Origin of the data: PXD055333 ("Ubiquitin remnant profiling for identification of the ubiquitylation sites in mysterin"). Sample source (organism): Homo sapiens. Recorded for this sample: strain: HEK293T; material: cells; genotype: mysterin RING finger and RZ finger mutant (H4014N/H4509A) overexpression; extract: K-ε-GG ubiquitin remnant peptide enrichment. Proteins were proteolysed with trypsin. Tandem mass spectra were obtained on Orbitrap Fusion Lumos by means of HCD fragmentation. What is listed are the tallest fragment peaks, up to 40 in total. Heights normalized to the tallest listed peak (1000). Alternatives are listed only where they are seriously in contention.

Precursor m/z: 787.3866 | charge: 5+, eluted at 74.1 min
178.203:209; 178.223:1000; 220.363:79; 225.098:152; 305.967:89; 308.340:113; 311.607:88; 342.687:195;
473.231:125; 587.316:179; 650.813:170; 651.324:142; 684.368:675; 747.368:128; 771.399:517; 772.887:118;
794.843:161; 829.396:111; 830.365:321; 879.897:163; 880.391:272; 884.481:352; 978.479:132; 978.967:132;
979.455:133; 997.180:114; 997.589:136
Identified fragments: y5 587.316 | y6 684.368 | y6^2 342.687 | y7 771.399 | y8 884.481 | b2 225.098 | b9^2 473.231 | b14^2 794.843 | b15^2 830.365 | b16^2 879.897 | b24^3 979.455 | b16^2 isotope 880.391
ID: SHNASLHPTPEQC(cam)EAVSK(gg)FIGEC(cam)K(gg)ILSPPDISR - 35%